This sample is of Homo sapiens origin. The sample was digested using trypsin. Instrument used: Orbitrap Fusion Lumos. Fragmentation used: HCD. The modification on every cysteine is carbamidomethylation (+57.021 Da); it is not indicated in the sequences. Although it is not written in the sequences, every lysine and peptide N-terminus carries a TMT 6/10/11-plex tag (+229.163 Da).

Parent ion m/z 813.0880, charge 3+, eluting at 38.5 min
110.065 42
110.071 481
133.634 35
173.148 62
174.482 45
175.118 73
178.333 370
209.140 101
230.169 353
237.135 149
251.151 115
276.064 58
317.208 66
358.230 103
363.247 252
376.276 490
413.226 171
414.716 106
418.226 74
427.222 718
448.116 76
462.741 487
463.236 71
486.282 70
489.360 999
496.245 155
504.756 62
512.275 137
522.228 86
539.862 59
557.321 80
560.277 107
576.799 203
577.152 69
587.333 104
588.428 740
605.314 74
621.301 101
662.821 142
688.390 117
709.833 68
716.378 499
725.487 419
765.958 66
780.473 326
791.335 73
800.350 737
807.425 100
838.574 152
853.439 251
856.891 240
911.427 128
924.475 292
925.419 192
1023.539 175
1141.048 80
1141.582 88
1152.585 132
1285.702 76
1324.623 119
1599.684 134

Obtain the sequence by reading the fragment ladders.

Taking the precursor at m/z 813.0880 with its charge of 3+, we get a neutral mass of 2436.242 Da.

y series, read from the C-terminus, beginning at water plus a proton (19.018):
y1 376.276: +357.258 = K(+229.16)
y2 489.360: +113.084 = L/I
y3 588.428: +99.068 = V
y4 725.487: +137.059 = H
y5 838.574: +113.087 = L/I
How far from the last y ion to MH+? 1598.68 = residues left unassigned

b series, read from the N-terminus, starting from a proton (1.007):
b1 358.230: +357.223 = Q with the terminal +229.16
b2 486.282: +128.052 = Q
b3 587.333: +101.051 = T
b4 716.378: +129.045 = tentatively E
b5 853.439: +137.061 = H
b6 924.475: +71.036 = A
b7 1023.539: +99.064 = V
b8 1152.585: +129.046 = E
b10 1324.623: +172.038 = a gap (could be D + G, in either order)
b12 1599.684: +275.061 = a gap (could be C(+57.02) + D, in either order)

That gives QQT[129.045]HAVE[172.038][275.061]LHVLK; these steps do not settle the rest. L = Leu or Ile.

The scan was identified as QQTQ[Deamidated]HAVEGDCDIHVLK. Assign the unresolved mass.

The gap of 129.045 is Q[Deamidated], calculated 129.043.
The gap of 172.038 is GD, calculated 172.048.
The gap of 275.061 is C[Carbamidomethyl]D, calculated 275.058.
Calculated mass 2436.247 Da; observed 2436.242 Da.

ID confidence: 98%
What each peak is: immonium H 110.071, int(HV-CO) 209.140, whole tag 230.169, int(HV) 237.135, int(IH) 251.151, int(DC) 276.064, b1 358.230, y4²⁺ 363.247, y1 376.276, b5²⁺ 427.222, int(GDCD) 448.116, b6²⁺ 462.741, b2 486.282, y2 489.360, b7²⁺ 512.275, y7²⁺ 557.321, b8²⁺ 576.799, b3 587.333, y3 588.428, b9²⁺ 605.314, b10²⁺ 662.821, b4 716.378, y4 725.487, b12-H2O²⁺ 791.335, b12²⁺ 800.350, y5 838.574, b5 853.439, b13²⁺ 856.891, b6 924.475, b14²⁺ 925.419, b7 1023.539, b8 1152.585, b10 1324.623, b12 1599.684